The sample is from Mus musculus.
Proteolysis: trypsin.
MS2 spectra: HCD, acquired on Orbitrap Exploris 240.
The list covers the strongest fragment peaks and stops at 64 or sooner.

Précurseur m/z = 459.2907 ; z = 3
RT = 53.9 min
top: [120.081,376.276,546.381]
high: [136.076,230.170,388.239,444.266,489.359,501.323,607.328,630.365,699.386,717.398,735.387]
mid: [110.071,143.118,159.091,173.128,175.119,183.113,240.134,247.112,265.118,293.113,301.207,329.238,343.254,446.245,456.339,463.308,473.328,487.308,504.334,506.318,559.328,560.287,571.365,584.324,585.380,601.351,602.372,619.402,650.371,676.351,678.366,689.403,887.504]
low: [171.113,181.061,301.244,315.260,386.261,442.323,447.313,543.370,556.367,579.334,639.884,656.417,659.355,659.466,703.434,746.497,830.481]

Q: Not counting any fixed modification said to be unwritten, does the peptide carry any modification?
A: Modified: yes (a TMT 6/10/11-plex tag on the N-terminus and a TMT 6/10/11-plex tag on K9).

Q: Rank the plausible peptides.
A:
- (tmt)-ASLESLGLK(tmt): 0.99

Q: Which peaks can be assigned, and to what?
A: 376.276 is y1; 489.359 is y2; 546.381 is y3; 659.466 is y4; 746.497 is y5; 301.207 is b1; 388.239 is b2; 501.323 is b3; 630.365 is b4; 717.398 is b5; 830.481 is b6; 887.504 is b7; 699.386 is b5-18; 473.328 is a3; 602.372 is a4; 689.403 is a5; 143.118 is int. LG-28; 171.113 is int. LG; 230.170 is cleaved tag

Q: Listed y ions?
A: y1, y2, y3, y4 and y5.

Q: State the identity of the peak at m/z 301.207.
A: The peak at m/z 301.207 comes from b1, that is, the first residue (A), charge 1+.